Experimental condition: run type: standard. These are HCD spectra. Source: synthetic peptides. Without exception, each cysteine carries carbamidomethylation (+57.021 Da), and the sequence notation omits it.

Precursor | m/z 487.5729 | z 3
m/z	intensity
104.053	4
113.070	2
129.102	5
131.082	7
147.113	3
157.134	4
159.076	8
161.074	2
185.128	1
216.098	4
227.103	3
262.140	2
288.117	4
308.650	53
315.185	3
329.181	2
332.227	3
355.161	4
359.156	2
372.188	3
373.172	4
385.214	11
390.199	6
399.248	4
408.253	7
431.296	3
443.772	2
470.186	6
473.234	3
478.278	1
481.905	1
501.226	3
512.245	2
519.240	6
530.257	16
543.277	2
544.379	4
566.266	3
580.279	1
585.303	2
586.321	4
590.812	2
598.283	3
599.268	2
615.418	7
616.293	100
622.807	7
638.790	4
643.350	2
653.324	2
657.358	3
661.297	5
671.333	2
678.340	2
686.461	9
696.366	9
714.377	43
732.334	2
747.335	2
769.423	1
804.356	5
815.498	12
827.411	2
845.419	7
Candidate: ALKESGAGMPEQDK [99%]
Formula: C60H101N17O23S | Calculated monoisotopic mass: 1459.6977 Da | Mass error: -0.6 ppm | Bonds covered: 9 of 13 | Measured neutral mass: 1459.697 Da | Residues whose order the peaks leave open: A1-L2, K3-G6
Fragment matches: y5 616.29 | y5^2 308.65 | b8 714.38 | b8-H2O 696.37 | b9 845.42 | int(PEQD) 470.19 | y4 519.24 | y3 390.20 | y1-H2O 129.10 | y7 804.36 | int(PEQ) 355.16 | b6 586.32 | int(SGA) 216.10 | y3-NH3 373.17 | Imm-M 104.05 | y12^2 638.79 | a2 157.13 | y3-H2O 372.19 | int(PE) 227.10 | y1 147.11 | y4-H2O 501.23 | y5-H2O 598.28 | b7 657.36 | y6 747.34 | y5-NH3 599.27 | b9-H2O 827.41 | y2 262.14 | b7^2 329.18 | b2 185.13